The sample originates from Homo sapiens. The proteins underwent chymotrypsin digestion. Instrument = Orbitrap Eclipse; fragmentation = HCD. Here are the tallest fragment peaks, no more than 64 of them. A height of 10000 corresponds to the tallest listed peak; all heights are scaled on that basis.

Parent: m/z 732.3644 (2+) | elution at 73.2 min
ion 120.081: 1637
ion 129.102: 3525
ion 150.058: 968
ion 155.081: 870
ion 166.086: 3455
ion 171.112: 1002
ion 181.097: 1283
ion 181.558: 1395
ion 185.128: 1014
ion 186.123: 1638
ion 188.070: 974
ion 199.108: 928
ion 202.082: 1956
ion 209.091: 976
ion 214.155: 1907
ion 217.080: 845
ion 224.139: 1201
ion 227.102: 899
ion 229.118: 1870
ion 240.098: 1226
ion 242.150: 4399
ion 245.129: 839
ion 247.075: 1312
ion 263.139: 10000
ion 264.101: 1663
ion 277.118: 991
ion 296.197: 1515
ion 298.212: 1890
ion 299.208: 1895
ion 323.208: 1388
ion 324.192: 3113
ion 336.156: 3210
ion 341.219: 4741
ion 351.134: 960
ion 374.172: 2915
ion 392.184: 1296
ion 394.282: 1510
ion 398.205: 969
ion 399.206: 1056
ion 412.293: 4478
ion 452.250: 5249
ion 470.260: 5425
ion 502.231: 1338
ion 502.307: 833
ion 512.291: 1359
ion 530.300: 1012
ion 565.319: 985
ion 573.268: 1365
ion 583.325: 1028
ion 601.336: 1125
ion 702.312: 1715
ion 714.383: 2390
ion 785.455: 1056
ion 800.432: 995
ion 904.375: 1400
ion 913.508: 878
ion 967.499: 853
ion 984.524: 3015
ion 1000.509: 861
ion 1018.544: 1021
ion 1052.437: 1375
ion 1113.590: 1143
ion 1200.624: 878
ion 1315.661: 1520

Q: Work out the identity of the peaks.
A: {"y1 +M": 150.058, "y2 +N": 264.101, "y3 +S": 351.134, "y9": 1052.437, "b2 +IG": 171.112, "b3 +K": 299.208, "b4 +L": 412.293, "b7 +PFE": 785.455, "b8 +Q": 913.508, "b10 +AE": 1113.590, "b11 +S": 1200.624, "y2-NH3": 247.075, "b4-H2O": 394.282, "immonium F": 120.081}

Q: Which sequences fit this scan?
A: IGKLPFEQAESNM (99%)

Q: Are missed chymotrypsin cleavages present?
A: Uncut after F6; total 1.